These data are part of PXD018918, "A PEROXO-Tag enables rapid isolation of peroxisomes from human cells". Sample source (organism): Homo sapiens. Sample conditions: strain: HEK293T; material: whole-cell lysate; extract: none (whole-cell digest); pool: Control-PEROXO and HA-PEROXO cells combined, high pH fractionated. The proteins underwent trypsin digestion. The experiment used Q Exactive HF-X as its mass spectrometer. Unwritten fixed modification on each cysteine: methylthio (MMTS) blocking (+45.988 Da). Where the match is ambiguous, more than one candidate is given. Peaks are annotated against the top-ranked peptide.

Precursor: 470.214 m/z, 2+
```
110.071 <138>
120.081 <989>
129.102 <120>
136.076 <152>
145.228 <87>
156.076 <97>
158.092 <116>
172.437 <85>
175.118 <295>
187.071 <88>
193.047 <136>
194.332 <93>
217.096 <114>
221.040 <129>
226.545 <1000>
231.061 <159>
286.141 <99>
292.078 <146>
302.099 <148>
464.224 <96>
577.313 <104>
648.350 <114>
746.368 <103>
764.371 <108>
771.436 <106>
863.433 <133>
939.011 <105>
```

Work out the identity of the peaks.
175.12 y1+ +R; 464.22 y4+ +MAS; 577.31 y5+ +L; 648.35 y6+ +A; 221.04 b2+ +CA; 292.08 b3+ +A; 158.09 y1-NH3+; 193.05 a2+

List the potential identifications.
  CAAALMASR [confident, 99%]

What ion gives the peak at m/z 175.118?
At m/z 175.118: y1+, corresponding to the last residue (R), charge 1+.

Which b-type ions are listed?
b2 and b3.

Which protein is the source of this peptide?
Leucine-rich repeat-containing protein 41 (LRRC41, Q15345), residues 297 to 305.

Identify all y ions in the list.
y1, y4, y5 and y6.